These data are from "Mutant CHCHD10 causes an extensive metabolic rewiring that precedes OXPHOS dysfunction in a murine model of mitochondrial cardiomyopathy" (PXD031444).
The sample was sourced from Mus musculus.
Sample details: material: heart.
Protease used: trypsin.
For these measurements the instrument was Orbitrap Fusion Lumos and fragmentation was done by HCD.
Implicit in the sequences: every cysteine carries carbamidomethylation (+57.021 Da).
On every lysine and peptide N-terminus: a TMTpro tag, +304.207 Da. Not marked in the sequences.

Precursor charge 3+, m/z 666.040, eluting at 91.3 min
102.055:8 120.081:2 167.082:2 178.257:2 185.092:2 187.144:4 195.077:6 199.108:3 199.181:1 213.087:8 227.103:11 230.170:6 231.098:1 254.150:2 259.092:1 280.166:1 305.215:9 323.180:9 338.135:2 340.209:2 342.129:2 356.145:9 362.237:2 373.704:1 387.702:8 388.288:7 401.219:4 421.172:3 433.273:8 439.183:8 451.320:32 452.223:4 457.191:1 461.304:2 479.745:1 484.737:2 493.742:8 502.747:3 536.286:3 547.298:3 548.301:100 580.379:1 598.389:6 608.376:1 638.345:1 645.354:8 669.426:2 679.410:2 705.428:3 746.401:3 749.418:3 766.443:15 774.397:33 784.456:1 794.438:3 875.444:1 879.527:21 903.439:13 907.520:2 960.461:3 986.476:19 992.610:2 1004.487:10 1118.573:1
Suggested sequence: GADPEETILN(-17.03)AFK
Est. probability: 40%
Measured neutral mass: 1995.098 Da
Annotated peaks: 102.055 [E immonium], 120.081 [F immonium], 185.092 [int. DP-CO], 199.108 [int. PE-CO], 213.087 [int. DP], 227.103 [int. PE], 231.098 [int. ET], 259.092 [int. EE], 305.215 [cleaved tag], 338.135 [int. PEE-H2O], 342.129 [int. DPE], 356.145 [int. PEE], 362.237 [b1], 433.273 [b2], 451.320 [y1], 457.191 [int. PEET], 548.301 [b3], 580.379 [y2-H2O], 598.389 [y2], 645.354 [b4], 669.426 [y3], 746.401 [a5], 749.418 [y4-NH3], 766.443 [y4], 774.397 [b5], 875.444 [a6], 879.527 [y5], 903.439 [b6], 986.476 [b7-H2O], 992.610 [y6], 1004.487 [b7]